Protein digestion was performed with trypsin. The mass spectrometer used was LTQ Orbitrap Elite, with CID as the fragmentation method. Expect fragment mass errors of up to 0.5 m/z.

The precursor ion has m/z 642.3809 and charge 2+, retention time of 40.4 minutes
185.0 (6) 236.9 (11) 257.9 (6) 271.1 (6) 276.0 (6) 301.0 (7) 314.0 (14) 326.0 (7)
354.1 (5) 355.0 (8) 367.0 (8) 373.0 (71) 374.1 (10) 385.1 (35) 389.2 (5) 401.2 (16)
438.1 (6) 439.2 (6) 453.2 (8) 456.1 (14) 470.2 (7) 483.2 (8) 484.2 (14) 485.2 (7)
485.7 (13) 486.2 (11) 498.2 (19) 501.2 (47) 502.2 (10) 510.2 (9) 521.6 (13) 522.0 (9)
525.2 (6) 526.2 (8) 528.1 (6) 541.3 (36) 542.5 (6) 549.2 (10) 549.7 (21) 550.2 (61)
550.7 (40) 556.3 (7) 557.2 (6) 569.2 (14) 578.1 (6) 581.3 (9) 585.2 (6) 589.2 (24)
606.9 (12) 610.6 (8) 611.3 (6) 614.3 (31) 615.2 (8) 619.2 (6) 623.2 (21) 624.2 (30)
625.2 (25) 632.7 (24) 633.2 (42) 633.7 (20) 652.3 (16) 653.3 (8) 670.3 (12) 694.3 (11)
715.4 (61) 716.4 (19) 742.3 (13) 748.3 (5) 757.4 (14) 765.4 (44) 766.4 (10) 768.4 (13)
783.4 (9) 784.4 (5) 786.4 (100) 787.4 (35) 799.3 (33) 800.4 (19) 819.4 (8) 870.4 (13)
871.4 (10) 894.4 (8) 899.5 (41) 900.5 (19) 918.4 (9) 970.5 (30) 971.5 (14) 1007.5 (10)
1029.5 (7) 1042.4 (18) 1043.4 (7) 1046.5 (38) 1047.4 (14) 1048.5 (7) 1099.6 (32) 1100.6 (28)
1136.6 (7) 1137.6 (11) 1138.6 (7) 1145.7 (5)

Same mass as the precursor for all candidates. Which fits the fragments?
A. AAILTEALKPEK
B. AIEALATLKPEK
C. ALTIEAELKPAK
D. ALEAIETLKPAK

The answer is B, AIEALATLKPEK.

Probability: 0.99
Identified fragments: 276.0 is y2, 373.0 is y3, 501.2 is y4, 614.3 is y5, 715.4 is y6, 786.4 is y7, 899.5 is y8, 970.5 is y9, 485.7 is y9²⁺, 1099.6 is y10, 550.2 is y10²⁺, 606.9 is y11²⁺, 185.0 is b2, 314.0 is b3, 385.1 is b4, 498.2 is b5, 569.2 is b6, 670.3 is b7, 783.4 is b8, 1137.6 is b11, 483.2 is y4-H2O, 484.2 is y4-NH3, 768.4 is y7-H2O, 652.3 is b7-H2O, 765.4 is b8-H2O, 894.4 is b9-NH3, 470.2 is a5, 633.2 is p-H2O²⁺, 374.1 is y3 13C, 502.2 is y4 13C, 615.2 is y5 13C, 653.3 is b7-H2O 13C, 716.4 is y6 13C, 766.4 is b8-H2O 13C, 784.4 is b8 13C, 787.4 is y7 13C, 900.5 is y8 13C, 971.5 is y9 13C, 1100.6 is y10 13C, 1138.6 is b11 13C